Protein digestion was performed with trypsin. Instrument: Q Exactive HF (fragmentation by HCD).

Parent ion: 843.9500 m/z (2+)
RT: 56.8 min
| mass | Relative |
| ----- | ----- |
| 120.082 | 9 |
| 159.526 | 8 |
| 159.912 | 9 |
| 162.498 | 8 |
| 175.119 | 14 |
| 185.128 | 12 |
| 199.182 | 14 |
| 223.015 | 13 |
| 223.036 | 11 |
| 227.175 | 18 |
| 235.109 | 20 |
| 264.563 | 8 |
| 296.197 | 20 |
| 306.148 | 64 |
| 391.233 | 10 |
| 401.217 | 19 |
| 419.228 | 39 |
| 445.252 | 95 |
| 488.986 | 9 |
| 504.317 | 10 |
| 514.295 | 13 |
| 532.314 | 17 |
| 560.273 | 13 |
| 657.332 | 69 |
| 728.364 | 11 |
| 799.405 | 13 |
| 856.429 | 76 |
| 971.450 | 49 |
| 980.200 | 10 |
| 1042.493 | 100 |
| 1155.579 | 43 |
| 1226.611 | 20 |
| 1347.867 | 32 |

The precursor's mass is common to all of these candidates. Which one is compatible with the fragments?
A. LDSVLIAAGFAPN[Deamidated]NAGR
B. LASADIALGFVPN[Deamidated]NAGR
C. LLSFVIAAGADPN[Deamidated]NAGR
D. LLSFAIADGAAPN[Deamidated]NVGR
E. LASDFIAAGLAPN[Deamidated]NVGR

D (LLSFAIADGAAPN[Deamidated]NVGR).

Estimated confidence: 0.95
Matched peaks: 120.082 = immonium F | 175.119 = y1 | 185.128 = int(AI) | 199.182 = a2 | 227.175 = b2 | 235.109 = int(SF) | 296.197 = b3-H2O | 419.228 = int(LSFA) | 445.252 = y4 | 504.317 = a5 | 532.314 = b5 | 560.273 = y5 | 657.332 = y6 | 728.364 = y7 | 799.405 = y8 | 856.429 = y9 | 971.450 = y10 | 1042.493 = y11 | 1155.579 = y12 | 1226.611 = y13